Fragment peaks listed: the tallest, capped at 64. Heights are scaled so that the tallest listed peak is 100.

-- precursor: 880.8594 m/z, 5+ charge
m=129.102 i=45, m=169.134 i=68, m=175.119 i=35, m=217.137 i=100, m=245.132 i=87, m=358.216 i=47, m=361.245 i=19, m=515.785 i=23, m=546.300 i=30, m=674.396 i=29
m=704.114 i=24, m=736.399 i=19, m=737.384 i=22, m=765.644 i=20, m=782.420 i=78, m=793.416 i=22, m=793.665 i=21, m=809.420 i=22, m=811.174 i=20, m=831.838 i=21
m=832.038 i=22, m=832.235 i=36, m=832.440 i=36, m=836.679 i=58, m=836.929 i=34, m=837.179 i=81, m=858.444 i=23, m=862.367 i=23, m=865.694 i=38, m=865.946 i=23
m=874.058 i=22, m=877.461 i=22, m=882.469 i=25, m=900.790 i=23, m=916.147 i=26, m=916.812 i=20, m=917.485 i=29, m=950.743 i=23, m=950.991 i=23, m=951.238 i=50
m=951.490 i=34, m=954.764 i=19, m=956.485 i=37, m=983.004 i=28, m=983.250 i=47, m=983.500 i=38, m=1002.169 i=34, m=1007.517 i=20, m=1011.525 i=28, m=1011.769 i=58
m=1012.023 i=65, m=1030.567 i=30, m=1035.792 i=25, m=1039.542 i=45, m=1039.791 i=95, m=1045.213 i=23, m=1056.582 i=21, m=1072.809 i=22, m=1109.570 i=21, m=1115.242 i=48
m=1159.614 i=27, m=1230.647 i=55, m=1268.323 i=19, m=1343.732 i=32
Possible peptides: {"LMLLEKDVNPGGKEETPGQRPAVTETHQLAELNEKKNER selected as M+1": "90%"}
PTMs: none; Explained intensity: 42%; Species: Homo sapiens; Observed mass: 4399.261 Da (M+1 peak); Order taken from the database: L1-M2, L4-N9, P10-K13, P17-H27, N33-E34, K36-E38
Peak annotations: a2+ 217.137, b2+ 245.132, y17-NH3++ iso1 1012.023, y10+ 1230.647, y30+++ 1115.242, b3+ 358.216, b9-NH3+ 1039.542, y37^5 iso2 832.235, y37^5 iso3 832.440, y1+ 175.119, y26+++ 1002.169, y11+ 1343.732, y4+ 546.300, y8+ 1030.567, y5+ 674.396, y7+ 917.485, y17-NH3++ 1011.525, y9+ 1159.614, y24+++ 916.147, y23+++ 882.469, y8++ 515.785, y37^5 iso1 832.038, b9+ 1056.582, y37^5 831.838, y12++ 736.399

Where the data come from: The material is from Homo sapiens. Experimental condition: clinical group: histologically normal; time: fetal; material: ovary; extract: basic reversed-phase peptide fractionation; method: basic reversed-phase fractionation, LTQ Orbitrap Elite; fraction: 12. Proteins were cut into peptides with trypsin. Fragmentation type: HCD.